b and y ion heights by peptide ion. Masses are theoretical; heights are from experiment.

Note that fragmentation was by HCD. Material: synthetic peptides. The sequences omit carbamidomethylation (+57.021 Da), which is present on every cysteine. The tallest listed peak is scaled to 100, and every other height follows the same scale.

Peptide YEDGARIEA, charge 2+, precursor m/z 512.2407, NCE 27
293.113 / 31 <b2>
408.140 / 1 <b3>
430.709 / 1 <y8²⁺>
467.717 / 3 <b8²⁺>
488.283 / 2 <y4>
559.320 / 2 <y5>
616.341 / 10 <y6>
692.300 / 1 <b6>
731.368 / 100 <y7>
805.384 / 1 <b7>
860.411 / 21 <y8>
934.427 / 1 <b8>

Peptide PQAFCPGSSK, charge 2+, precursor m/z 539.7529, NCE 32
147.113 / 20 <y1>
226.119 / 82 <b2>
234.145 / 15 <y2>
297.156 / 31 <b3>
321.177 / 7 <y3>
378.198 / 4 <y4>
444.224 / 6 <b4>
475.251 / 99 <y5>
491.227 / 3 <y9²⁺>
604.255 / 7 <b5>
635.282 / 27 <y6>
782.350 / 34 <y7>
853.387 / 100 <y8>
981.446 / 28 <y9>

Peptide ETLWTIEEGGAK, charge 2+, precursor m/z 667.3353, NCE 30
147.113 / 3 <y1>
218.150 / 2 <y2>
231.098 / 15 <b2>
275.171 / 2 <y3>
332.193 / 12 <y4>
344.182 / 10 <b3>
461.235 / 13 <y5>
495.748 / 4 <y9²⁺>
530.261 / 5 <b4>
590.278 / 26 <y6>
631.309 / 2 <b5>
703.362 / 36 <y7>
804.410 / 100 <y8>
990.489 / 60 <y9>
1103.573 / 13 <y10>

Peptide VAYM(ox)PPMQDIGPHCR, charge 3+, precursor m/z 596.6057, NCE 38
171.113 / 33 <b2>
175.119 / 21 <y1>
236.608 / 7 <y3²⁺>
285.134 / 15 <y4²⁺>
313.645 / 18 <y5²⁺>
334.176 / 28 <b3>
335.150 / 17 <y2>
370.187 / 10 <y6²⁺>
481.212 / 10 <b4>
557.250 / 11 <y9²⁺>
605.776 / 33 <y10²⁺>
626.283 / 83 <y5>
654.303 / 100 <y11²⁺>
739.367 / 54 <y6>
854.394 / 30 <y7>
982.452 / 40 <y8>
1113.493 / 26 <y9>
1210.546 / 36 <y10>
1307.598 / 9 <y11>

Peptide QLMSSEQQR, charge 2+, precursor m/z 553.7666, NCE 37
175.119 / 19 <y1>
242.150 / 14 <b2>
303.178 / 7 <y2>
373.190 / 2 <b3>
431.236 / 18 <y3>
560.279 / 16 <y4>
647.311 / 40 <y5>
734.343 / 89 <y6>
865.383 / 100 <y7>
978.467 / 11 <y8>

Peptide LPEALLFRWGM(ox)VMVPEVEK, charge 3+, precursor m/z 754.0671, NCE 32
147.113 / 30 <y1>
211.144 / 39 <b2>
276.155 / 24 <y2>
340.187 / 25 <b3>
375.224 / 24 <y3>
411.224 / 49 <b4>
470.784 / 2 <b8²⁺>
504.266 / 1 <y4>
524.308 / 30 <b5>
592.335 / 2 <b10²⁺>
601.319 / 100 <y5>
637.392 / 8 <b6>
665.852 / 5 <b11²⁺>
700.388 / 19 <y6>
715.387 / 7 <b12²⁺>
738.871 / 15 <y12²⁺>
780.907 / 19 <b13²⁺>
812.405 / 58 <y13²⁺>
830.441 / 2 <b14²⁺>
831.428 / 15 <y7>
868.947 / 65 <y14²⁺>
925.489 / 45 <y15²⁺>
930.496 / 9 <y8>
940.561 / 2 <b8>
961.007 / 78 <y16²⁺>
1025.529 / 60 <y17²⁺>
1074.055 / 21 <y18²⁺>
1134.553 / 2 <y10>